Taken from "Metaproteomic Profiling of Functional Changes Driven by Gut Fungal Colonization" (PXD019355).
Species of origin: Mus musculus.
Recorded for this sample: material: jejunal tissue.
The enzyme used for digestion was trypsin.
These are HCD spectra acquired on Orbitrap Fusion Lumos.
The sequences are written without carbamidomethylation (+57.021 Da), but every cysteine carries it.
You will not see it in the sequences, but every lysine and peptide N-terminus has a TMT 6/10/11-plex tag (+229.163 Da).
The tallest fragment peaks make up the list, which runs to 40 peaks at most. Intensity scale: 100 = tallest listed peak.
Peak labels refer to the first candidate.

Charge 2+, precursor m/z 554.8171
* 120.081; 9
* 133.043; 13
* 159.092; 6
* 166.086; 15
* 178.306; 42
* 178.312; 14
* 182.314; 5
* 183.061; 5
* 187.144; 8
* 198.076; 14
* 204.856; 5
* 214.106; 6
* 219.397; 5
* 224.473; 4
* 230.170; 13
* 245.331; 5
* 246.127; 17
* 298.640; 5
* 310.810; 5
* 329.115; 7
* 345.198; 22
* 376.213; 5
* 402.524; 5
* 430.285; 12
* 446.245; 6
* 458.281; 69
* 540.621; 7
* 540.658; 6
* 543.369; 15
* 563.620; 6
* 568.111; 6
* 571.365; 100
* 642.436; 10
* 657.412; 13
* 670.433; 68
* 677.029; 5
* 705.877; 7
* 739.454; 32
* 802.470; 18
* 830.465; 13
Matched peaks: {"571.365": "b3", "458.281": "b2", "670.433": "b4", "345.198": "b1", "802.470": "a5", "166.086": "y1", "543.369": "a3", "830.465": "b5", "133.043": "C(cam) immonium", "230.170": "whole tag", "430.285": "a2", "642.436": "a4", "120.081": "F immonium"}
Interpretation: DLIVCLF
Assignment confidence: 0.98
Other contenders: nothing close
Modifications: only the fixed ones | Calculated monoisotopic mass: 1107.6201 Da | Precursor error: -0.4 ppm | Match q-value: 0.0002 | Source protein: Unconventional myosin-Id (Myo1d, Q5SYD0) | Residues: 926-932 | Cleavage: one end was not made by the enzyme